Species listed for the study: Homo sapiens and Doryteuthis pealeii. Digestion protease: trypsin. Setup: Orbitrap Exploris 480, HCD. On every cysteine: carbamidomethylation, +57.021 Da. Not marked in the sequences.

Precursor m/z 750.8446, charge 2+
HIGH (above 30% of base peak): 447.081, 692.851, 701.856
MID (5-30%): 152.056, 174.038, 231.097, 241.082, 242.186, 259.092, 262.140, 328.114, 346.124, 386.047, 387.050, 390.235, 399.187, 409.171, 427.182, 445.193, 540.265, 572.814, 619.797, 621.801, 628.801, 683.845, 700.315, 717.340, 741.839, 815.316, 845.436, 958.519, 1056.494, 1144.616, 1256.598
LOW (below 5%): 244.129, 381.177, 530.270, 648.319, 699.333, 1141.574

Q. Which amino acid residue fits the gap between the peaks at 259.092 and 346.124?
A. Spacing 87.032 -> serine (S), residue mass 87.032.

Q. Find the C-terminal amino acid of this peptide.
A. It is lysine (K).

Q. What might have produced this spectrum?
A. EESVLKS(ph)EEKDK
Match probability: 0.99

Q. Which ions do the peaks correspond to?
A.
231.097 → a(2)
241.082 → b(2)-H2O
242.186 → int LK
244.129 → y(2)-H2O
259.092 → b(2)
262.140 → y(2)
328.114 → b(3)-H2O
346.124 → b(3)
390.235 → y(3)
445.193 → b(4)
540.265 → b(5)-H2O
572.814 → y(10)-H3PO4(2+)
621.801 → y(10)(2+)
628.801 → b(11)-H3PO4(2+)
648.319 → y(5)
701.856 → parent-H3PO4(2+)
717.340 → y(6)-H3PO4
741.839 → parent-H2O(2+)
815.316 → y(6)
845.436 → y(7)-H3PO4
958.519 → y(8)-H3PO4
1056.494 → y(8)
1141.574 → b(10)-H3PO4
1144.616 → y(10)-H3PO4
1256.598 → b(11)-H3PO4

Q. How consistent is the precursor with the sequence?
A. Taking 750.8451 as the calculated m/z, the error equals -0.7 ppm.

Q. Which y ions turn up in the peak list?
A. y2, y3, y5, y6, y8 and y10.

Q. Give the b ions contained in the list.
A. b2, b3 and b4.